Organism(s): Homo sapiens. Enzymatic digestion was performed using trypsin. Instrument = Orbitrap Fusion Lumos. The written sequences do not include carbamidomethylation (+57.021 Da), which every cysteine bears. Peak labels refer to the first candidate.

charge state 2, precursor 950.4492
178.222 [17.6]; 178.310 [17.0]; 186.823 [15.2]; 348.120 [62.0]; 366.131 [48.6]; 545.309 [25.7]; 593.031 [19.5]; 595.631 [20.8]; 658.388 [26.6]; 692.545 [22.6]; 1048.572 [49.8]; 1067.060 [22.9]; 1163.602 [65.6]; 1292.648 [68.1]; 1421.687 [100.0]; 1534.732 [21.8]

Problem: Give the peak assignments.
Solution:
545.309	y4
658.388	y5 +L
1048.572	y8 +VYQ
1163.602	y9 +D
1292.648	y10 +E
1421.687	y11 +E
366.131	b3 +DSY
348.120	b3-H2O

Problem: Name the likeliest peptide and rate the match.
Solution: DSYLEEDVYQLQELR
Est. probability: 0.99